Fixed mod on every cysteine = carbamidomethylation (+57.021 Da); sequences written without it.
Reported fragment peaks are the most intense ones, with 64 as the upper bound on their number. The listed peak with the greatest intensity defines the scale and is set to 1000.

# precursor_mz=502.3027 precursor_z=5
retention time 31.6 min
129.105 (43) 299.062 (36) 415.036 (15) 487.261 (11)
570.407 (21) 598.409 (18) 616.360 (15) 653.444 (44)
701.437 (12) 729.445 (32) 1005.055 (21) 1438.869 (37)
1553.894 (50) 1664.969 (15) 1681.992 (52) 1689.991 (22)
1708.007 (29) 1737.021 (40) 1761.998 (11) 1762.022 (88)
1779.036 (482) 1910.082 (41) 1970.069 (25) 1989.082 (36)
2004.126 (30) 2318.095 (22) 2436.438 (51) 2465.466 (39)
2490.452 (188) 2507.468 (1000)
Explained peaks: {"prec": 2507.47, "y15": 1779.04, "y15-17": 1762.02, "y14": 1681.99, "y13": 1553.89, "y16": 1910.08, "y12": 1438.87, "b6": 729.45, "y14-17": 1664.97}
Candidate peptides:
#1 KRVTIMPKDIQLARRIRGERA (90%)
PTMs: none
Mass error: +0.7 ppm
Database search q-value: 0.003
Precursor neutral mass: 2506.477 Da
Order not shown by the fragments: K1-I5, I10-A21

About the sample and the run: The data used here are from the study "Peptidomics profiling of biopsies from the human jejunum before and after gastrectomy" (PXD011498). The biological source of the sample is Homo sapiens. The sample: material: jejunum biopsy tissue; extract: peptides, guanidine HCl homogenate, acetonitrile precipitation, HLB solid phase extraction, reduced and alkylated. Enzyme field: none; sample not digested. MS used: Q Exactive.